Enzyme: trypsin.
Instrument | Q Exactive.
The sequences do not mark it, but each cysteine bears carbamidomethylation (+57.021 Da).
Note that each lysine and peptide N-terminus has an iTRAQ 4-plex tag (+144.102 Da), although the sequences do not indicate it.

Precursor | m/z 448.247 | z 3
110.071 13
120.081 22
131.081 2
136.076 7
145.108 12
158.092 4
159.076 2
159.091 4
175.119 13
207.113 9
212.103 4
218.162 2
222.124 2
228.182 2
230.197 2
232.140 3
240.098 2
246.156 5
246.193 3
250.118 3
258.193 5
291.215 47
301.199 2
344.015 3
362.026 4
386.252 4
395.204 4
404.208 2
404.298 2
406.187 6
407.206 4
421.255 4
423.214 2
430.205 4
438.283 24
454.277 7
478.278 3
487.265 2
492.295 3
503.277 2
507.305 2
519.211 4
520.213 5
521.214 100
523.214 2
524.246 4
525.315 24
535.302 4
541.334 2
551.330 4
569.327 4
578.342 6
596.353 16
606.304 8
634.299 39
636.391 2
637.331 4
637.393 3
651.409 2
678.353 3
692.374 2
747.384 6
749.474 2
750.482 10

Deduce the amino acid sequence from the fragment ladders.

For the precursor at m/z 448.247 in charge state 3+, the neutral mass is 1341.719 Da.

Take water plus a proton (19.018) as the start and read the y series from the C-terminus:
y1 291.215: +272.197 = K(+144.10)
y2 438.283: +147.068 = F
y3 525.315: +87.032 = S
y4 596.353: +71.038 = A
From the final y ion to the full peptide (MH+): 746.37 = residues not identified by this step

b ions: N-terminus first, starting mass one proton (1.007):
b1 246.156: +245.149 = T with the terminal +144.10
b2 406.187: +160.031 = C(+57.02)
b3 521.214: +115.027 = D
b4 634.299: +113.085 = L/I
b5 747.384: +113.085 = L/I

The match is TCDLLASFK (calculated mass 1341.721 Da). The masses do not tell L from I, so that choice is not read from the ladders.

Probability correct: 0.99
Peak identities: y1 291.215, y2 438.283, y3 525.315, y4 596.353, b1 246.156, b2 406.187, b3 521.214, b4 634.299, b5 747.384, y2-17 421.255, y3-18 507.305, y4-18 578.342, a1 218.162, a4 606.304, int. AS-28 131.081, int. AS 159.076, imm. F 120.081, intact tag 145.108